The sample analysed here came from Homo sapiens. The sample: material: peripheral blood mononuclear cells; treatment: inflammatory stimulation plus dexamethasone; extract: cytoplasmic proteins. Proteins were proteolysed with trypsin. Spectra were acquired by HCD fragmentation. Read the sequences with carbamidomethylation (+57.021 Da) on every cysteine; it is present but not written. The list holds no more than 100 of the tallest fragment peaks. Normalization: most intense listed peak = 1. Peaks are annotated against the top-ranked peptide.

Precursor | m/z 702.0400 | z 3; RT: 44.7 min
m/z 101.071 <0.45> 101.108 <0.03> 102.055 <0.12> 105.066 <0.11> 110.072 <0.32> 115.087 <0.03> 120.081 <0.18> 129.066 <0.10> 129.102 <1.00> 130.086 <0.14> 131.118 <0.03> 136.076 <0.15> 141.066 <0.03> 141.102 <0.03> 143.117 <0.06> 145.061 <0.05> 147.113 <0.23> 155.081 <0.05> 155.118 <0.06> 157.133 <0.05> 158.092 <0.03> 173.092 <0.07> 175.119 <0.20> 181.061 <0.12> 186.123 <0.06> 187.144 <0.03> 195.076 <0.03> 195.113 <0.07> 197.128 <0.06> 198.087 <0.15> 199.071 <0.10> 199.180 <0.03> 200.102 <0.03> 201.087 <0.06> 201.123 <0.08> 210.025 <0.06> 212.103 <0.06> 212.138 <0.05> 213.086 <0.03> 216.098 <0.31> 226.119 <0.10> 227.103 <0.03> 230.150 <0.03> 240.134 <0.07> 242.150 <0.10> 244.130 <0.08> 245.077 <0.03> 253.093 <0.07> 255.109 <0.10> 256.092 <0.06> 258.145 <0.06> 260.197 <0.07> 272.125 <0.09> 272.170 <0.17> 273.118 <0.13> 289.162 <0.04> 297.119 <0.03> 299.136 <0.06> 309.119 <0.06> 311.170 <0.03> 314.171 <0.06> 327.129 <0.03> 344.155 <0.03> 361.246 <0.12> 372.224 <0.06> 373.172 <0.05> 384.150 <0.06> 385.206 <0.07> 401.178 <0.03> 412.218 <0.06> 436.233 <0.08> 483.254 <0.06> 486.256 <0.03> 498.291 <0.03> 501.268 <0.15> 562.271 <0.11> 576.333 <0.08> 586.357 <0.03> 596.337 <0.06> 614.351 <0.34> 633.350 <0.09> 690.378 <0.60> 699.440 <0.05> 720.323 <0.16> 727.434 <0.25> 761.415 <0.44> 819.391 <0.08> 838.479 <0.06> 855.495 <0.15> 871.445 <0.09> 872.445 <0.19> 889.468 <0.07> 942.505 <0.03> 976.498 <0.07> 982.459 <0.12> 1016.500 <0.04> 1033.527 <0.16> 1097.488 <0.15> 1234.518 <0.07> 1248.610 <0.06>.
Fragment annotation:
| m/z | ion |
|---|---|
| 147.113 | y1 |
| 260.197 | y2 |
| 361.246 | y3 |
| 576.333 | y5 |
| 633.350 | y6 |
| 690.378 | y7 |
| 761.415 | y8 |
| 889.468 | y9 |
| 976.498 | y10 |
| 1033.527 | y11 |
| 1248.610 | y13 |
| 230.150 | b2 |
| 372.224 | b4 |
| 501.268 | b5 |
| 614.351 | b6 |
| 727.434 | b7 |
| 855.495 | b8 |
| 129.102 | y1-H2O |
| 130.086 | y1-NH3 |
| 872.445 | y9-NH3 |
| 436.233 | y9-H2O++ |
| 1016.500 | y11-NH3 |
| 212.138 | b2-H2O |
| 483.254 | b5-H2O |
| 596.337 | b6-H2O |
| 101.108 | a1 |
| 586.357 | a6 |
| 699.440 | a7 |
| 226.119 | int. TAA-H2O |
| 244.130 | int. TAA |
| 255.109 | int. SQG-H2O |
| 272.125 | int. AAE |
| 273.118 | int. SQG |
| 314.171 | int. AEL |
| 344.155 | int. QSQ |
| 373.172 | int. TAAE |
| 385.206 | int. AAEL |
| 401.178 | int. QSQG |
| 101.071 | imm Q |
| 102.055 | imm E |
First choice: KTAAELLQSQGSQAGGSQTLK selected as M+1
P(correct): 90%
Elemental formula: C87H151N27O33; Calculated mass: 2102.0968 Da; Matched intensity: 56%; Observed mass: 2103.098 Da (M+1 peak)